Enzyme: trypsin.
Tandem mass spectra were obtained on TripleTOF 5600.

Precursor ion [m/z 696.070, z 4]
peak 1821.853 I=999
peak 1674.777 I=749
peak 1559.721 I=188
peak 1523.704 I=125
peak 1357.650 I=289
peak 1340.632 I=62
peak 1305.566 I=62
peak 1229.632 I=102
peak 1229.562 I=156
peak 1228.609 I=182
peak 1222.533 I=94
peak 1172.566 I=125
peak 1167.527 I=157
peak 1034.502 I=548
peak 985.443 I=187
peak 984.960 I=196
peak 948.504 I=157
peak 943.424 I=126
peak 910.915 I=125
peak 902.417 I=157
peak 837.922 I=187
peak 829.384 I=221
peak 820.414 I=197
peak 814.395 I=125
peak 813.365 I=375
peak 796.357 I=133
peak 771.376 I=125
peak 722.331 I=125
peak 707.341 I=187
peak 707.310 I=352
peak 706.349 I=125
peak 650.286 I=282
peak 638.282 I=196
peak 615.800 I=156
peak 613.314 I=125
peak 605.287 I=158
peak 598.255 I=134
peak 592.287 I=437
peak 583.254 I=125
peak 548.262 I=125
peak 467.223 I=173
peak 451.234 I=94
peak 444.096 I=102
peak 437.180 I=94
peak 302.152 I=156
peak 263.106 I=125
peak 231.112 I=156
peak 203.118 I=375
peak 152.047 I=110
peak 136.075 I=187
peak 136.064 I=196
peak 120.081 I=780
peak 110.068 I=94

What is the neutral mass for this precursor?
Neutral mass = 4 × (m/z − 1.00728) = 2780.251 Da.

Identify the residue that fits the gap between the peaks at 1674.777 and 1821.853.
The gap comes to 147.076. The residue that fits is phenylalanine (F), residue mass 147.068.

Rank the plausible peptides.
#1 MVAFSNYFFDTTQGHSQIN(deam)GC(cam)TVR 99%

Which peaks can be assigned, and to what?
592.29 [y5] | 707.31 [y6] | 820.41 [y7] | 1172.57 [y10] | 1229.56 [y11] | 1357.65 [y12] | 1559.72 [y14] | 1674.78 [y15] | 1821.85 [y16] | 984.96 [y17^2+] | 231.11 [b2] | 302.15 [b3] | 650.29 [b6] | 813.37 [b7] | 1222.53 [b10] | 1340.63 [y12-NH3] | 771.38 [y14-H2O^2+] | 829.38 [y15-NH3^2+] | 902.42 [y16-H2O^2+] | 943.42 [b8-NH3] | 1305.57 [b11-H2O] | 203.12 [a2] | 263.11 [int FD] | 120.08 [imm(F)] | 136.08 [imm(Y)]

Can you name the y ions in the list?
y5, y6, y7, y10, y11, y12, y14, y15, y16 and y17.

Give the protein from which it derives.
Tryptophanase (tnaA, Q8XB34), residues 128 to 151.

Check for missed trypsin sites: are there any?
None were missed.

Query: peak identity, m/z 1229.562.
It is y11 at m/z 1229.562: the last 11 residues (GHSQINGCTVR), charge 1+.